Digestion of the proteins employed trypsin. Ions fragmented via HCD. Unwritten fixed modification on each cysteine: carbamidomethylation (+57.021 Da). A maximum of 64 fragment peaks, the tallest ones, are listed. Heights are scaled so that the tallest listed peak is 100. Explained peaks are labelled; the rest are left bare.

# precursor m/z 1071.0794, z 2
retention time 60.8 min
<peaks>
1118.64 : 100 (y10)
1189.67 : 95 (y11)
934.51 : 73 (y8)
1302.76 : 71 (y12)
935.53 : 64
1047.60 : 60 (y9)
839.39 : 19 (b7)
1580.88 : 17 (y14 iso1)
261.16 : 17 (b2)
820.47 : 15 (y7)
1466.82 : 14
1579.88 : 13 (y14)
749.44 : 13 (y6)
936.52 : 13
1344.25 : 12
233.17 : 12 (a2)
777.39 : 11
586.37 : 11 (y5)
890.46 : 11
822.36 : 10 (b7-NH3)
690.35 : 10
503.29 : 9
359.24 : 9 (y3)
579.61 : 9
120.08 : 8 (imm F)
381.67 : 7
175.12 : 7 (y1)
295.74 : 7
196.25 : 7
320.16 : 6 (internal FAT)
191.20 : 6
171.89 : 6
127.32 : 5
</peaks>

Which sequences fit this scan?
LFATENYLAAINAYNLAIR
Estimated probability: 0.99
Also possible: none